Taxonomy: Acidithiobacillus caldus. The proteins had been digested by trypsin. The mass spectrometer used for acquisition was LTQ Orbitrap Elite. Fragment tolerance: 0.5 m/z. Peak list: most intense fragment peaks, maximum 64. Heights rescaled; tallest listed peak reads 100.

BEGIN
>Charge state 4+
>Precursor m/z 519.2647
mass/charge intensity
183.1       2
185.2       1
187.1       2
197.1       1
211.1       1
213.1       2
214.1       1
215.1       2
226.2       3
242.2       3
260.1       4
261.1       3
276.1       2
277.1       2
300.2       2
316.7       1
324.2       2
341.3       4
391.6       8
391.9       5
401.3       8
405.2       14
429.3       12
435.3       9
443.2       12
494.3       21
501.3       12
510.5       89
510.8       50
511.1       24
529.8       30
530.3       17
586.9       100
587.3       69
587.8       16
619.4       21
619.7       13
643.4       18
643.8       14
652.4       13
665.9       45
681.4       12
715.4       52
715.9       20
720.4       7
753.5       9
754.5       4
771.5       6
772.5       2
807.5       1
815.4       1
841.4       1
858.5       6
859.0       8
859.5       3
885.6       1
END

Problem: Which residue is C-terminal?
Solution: R = arginine.

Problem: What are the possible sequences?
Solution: KIVSDGNGMNAWVAWRNR (prob. 0.99)

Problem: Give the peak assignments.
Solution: 401.3 -> y6++; 494.3 -> y7++; 529.8 -> y8++; 586.9 -> y9++; 391.6 -> y9+++; 652.4 -> y10++; 435.3 -> y10+++; 242.2 -> b2+; 341.3 -> b3+; 771.5 -> b8+; 858.5 -> y15-H2O++; 324.2 -> b3-NH3+; 753.5 -> b8-H2O+; 772.5 -> b8+ isotope

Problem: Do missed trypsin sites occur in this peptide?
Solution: n = 2; after K1 and R16.

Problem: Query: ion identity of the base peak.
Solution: The annotation at m/z 586.9 is y9++, which stands for the last 9 residues (NAWVAWRNR), charge 2+.